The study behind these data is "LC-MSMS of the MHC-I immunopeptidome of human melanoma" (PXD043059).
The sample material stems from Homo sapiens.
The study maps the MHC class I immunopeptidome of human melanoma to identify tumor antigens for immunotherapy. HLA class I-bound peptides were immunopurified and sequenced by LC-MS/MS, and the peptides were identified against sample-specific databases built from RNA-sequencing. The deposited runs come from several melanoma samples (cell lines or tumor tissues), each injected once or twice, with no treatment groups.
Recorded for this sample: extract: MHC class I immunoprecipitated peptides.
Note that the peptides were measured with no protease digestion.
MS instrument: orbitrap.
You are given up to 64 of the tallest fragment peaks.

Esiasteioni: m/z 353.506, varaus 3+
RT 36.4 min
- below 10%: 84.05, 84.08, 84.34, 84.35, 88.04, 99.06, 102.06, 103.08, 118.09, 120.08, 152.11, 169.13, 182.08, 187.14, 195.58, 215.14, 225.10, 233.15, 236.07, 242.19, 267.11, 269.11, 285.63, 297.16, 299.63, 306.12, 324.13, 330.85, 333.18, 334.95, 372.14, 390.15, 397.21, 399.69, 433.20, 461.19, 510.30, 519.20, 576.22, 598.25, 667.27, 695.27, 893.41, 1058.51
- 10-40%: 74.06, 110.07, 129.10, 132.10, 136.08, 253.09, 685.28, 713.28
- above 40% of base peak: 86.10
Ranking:
#1 DHHEGHLTL - very high
Calculated monoisotopic mass: 1057.4941 Da; Share of listed intensity explained: 77%; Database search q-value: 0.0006; Precursor neutral mass: 1057.496 Da; Order not fixed by the main ion series: D1-H2
Ion assignments: 74.06 is imm. T; 84.05 is imm. E-H2O; 86.10 is imm. L/I; 88.04 is a1+; 102.06 is imm. E; 110.07 is imm. H; 132.10 is y1+; 195.58 is b3++; 215.14 is y2-H2O+; 225.10 is a2+; 233.15 is y2+; 253.09 is b2+; 267.11 is internal HE; 306.12 is internal HEG-H2O; 324.13 is internal HEG; 372.14 is b3-H2O+; 390.15 is b3+; 461.19 is internal HHEG; 519.20 is b4+; 576.22 is b5+; 685.28 is a6+; 695.27 is b6-H2O+; 713.28 is b6+; 1058.51 is prec+